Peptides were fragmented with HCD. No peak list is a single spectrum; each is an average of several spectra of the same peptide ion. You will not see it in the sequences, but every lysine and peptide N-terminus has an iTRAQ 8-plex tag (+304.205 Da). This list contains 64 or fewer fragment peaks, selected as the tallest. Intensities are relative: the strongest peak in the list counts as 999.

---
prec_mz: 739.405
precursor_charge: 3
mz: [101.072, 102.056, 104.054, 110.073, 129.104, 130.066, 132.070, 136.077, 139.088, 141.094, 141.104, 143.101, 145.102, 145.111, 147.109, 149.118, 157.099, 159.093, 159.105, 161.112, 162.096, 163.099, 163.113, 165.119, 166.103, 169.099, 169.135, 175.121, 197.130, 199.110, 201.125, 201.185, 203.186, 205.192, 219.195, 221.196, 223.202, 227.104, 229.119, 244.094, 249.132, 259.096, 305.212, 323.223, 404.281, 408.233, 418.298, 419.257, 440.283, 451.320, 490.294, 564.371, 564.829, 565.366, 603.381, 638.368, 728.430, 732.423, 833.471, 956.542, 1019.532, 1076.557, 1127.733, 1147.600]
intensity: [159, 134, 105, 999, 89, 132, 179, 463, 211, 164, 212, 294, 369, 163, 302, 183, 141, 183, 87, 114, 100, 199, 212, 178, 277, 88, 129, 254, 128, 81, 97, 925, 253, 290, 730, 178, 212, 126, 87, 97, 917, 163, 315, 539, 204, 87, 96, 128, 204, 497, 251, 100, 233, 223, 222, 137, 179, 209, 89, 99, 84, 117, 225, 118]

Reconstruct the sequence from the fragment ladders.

The neutral mass calculated from the precursor m/z 739.405 and charge 3+ is 2215.193 Da.

y ladder as read from the C-terminus, with water plus a proton (19.018) as the base:
y1 451.320: +432.302 = K(+304.21)
y2 565.366: +114.046 = N
y3 728.430: +163.064 = Y
y5 956.542: +228.112 = a gap consistent with D + L/I, or E + V, or M + P
From the final y ion to the whole peptide (MH+): 1259.66 = residues left unassigned

Starting from a proton (1.007), the b series reads from the N-terminus:
b1 419.257: +418.250 = N with the terminal +304.21
b2 490.294: +71.037 = A
b3 603.381: +113.087 = L/I
b4 732.423: +129.042 = E
b5 833.471: +101.048 = T
b? 1019.532: +186.061 = a gap consistent with W, or A + D, or E + G
b? 1076.557: +57.025 = G
b? 1147.600: +71.043 = A

The complement of y 956.542 lies 113.07 from b 1147.600: L/I

Reading, N- to C-terminus: NALET<186.061>GAL<228.112>YNK (unresolved stretches are given as masses). Any L could be I.

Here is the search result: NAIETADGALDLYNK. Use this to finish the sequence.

186.061 = AD (calculated 186.064)
228.112 = DL (calculated 228.111)
Calculated mass 2215.195 Da; observed 2215.193 Da.

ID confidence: firm
Labelled peaks:
451.32,y1
565.37,y2
728.43,y3
956.54,y5
419.26,b1
490.29,b2
603.38,b3
732.42,b4
833.47,b5
1019.53,b7
1076.56,b8
1147.60,b9
102.06,E immonium
136.08,Y immonium
305.21,cleaved tag